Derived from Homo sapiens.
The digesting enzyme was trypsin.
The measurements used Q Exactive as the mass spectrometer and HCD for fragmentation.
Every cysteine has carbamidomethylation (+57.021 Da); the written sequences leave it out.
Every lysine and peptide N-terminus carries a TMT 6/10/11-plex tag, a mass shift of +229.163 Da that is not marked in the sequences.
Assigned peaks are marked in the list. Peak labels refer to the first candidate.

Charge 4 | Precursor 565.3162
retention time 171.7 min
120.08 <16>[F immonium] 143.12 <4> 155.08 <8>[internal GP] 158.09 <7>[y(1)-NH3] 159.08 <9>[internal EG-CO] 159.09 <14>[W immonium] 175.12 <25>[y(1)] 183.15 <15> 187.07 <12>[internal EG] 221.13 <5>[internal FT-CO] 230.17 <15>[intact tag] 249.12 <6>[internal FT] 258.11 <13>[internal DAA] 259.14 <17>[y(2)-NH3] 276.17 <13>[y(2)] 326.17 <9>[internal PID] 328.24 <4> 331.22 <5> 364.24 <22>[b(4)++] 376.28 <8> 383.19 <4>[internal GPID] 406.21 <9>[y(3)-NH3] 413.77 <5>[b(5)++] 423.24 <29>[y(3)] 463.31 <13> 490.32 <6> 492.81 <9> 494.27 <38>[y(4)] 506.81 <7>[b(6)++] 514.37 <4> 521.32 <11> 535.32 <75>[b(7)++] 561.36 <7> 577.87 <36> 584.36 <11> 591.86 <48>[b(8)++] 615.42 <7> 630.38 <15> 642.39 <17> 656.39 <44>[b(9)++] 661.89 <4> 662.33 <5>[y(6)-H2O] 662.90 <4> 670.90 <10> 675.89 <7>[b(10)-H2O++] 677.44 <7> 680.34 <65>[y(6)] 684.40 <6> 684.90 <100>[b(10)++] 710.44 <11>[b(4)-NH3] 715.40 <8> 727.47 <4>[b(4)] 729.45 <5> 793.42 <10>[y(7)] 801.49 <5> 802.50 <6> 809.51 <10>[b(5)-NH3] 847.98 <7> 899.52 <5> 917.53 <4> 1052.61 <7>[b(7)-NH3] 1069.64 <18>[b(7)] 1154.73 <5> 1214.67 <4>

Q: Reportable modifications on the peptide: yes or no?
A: No modifications to list.

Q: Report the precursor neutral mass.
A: 2257.236 Da. Working: subtract the proton mass 1.00728 from the m/z, then multiply by 4.

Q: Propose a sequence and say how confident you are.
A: LIRDVWGIEGPIDAAFTR 99%

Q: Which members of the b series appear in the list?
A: b4, b5, b6, b7, b8, b9 and b10.